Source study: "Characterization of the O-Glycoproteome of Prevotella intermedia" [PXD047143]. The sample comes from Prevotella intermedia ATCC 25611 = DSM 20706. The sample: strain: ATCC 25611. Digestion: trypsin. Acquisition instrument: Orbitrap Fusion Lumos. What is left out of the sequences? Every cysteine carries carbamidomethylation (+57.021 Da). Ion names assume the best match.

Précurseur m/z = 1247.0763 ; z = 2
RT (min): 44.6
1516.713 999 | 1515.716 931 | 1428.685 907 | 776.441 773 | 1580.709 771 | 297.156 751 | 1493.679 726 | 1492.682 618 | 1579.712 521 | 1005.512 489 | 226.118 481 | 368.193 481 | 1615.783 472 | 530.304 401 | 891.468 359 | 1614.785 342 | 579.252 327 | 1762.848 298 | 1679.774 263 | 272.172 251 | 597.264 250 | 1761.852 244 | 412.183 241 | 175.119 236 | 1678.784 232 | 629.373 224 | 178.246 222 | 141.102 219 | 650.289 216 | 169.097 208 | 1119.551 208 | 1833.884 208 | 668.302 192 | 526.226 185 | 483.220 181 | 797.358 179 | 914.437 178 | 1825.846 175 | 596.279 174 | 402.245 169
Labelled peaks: 175.119 -> y1 +R; 402.245 -> y3 +NL; 530.304 -> y4 +Q; 629.373 -> y5 +V; 776.441 -> y6 +F; 891.468 -> y7 +D; 1005.512 -> y8 +N; 1119.551 -> y9 +N; 1492.682 -> y12 +PEM(+15.99); 1579.712 -> y13 +S; 1678.784 -> y14 +V; 1825.846 -> y15 +F; 169.097 -> b2 +AP; 297.156 -> b3 +Q; 368.193 -> b4 +A; 483.220 -> b5 +N(+0.98); 597.264 -> b6 +N; 668.302 -> b7 +A; 914.437 -> b9 +FV; 1428.685 -> y12-CH4SO; 1515.716 -> y13-CH4SO; 1614.785 -> y14-CH4SO; 1761.852 -> y15-CH4SO; 579.252 -> b6-H2O; 650.289 -> b7-H2O; 797.358 -> b8-H2O; 141.102 -> a2; 226.118 -> internal PQ; 412.183 -> internal PQAN(+0.98); 526.226 -> internal PQAN(+0.98)N; 1493.679 -> y12 M+1; 1516.713 -> y13-CH4SO M+1; 1580.709 -> y13 M+1; 1615.783 -> y14-CH4SO M+1; 1679.774 -> y14 M+1; 1762.848 -> y15-CH4SO M+1
Matches:
  APQAN(+0.98)NAFVSPEM(+15.99)NNDFVQNLR | 0.80
  APQANN(+0.98)AFVSPEM(+15.99)NNDFVQNLR | 0.15
Source protein: TonB-dependent receptor (CTM53_00360, A0AAJ3VD87) | Species: Prevotella intermedia | Measured neutral mass: 2492.138 Da